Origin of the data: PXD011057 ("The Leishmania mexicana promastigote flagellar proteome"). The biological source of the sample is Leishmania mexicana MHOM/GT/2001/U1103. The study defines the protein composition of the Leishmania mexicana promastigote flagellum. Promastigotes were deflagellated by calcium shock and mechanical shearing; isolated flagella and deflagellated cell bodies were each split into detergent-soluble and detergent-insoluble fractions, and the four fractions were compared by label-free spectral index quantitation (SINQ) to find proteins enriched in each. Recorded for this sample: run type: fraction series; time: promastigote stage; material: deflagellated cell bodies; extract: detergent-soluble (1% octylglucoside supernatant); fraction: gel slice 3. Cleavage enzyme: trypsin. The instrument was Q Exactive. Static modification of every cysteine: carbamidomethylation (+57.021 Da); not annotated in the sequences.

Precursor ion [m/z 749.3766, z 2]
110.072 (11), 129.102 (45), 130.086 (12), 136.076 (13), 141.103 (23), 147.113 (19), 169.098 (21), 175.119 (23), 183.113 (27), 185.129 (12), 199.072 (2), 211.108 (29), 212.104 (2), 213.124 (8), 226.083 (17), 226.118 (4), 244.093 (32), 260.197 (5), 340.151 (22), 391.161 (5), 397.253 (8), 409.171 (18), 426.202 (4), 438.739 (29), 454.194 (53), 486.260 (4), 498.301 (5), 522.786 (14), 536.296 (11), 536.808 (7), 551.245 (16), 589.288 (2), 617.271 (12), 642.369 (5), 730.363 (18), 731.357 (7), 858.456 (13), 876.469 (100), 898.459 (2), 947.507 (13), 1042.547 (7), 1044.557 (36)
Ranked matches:
#1 [-17.0265]-QVENPAPSGHTHLK | 99%
Modified residues: cyclisation to pyroglutamate on the N-terminus | Formula: C65H100N20O21 | Precursor mass error: +1.0 ppm | Intensity explained: 77% | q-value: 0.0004 | From protein: Endoplasmin homolog (LMXM_08_29_0760, E9AM02) | Position in protein: 444-457 | Stretches of unproven order: Q1-V2, P7-H10
Ion assignments:
110.072 11 imm H
129.102 45 y1-H2O
130.086 12 y1-NH3
136.076 13 n/a
141.103 23 PA-CO internal
147.113 19 y1
169.098 21 PA internal
175.119 23 n/a
183.113 27 a2
185.129 12 n/a
199.072 2 n/a
211.108 29 b2
212.104 2 NP internal
213.124 8 n/a
226.083 17 EN-H2O internal
226.118 4 n/a
244.093 32 EN internal
260.197 5 y2
340.151 22 b3
391.161 5 n/a
397.253 8 y3
409.171 18 n/a
426.202 4 n/a
438.739 29 y8^2
454.194 53 b4
486.260 4 n/a
498.301 5 y4
522.786 14 y10^2
536.296 11 n/a
536.808 7 n/a
551.245 16 b5
589.288 2 n/a
617.271 12 n/a
642.369 5 n/a
730.363 18 n/a
731.357 7 n/a
858.456 13 y8-H2O
876.469 100 y8
898.459 2 n/a
947.507 13 y9
1042.547 7 n/a
1044.557 36 y10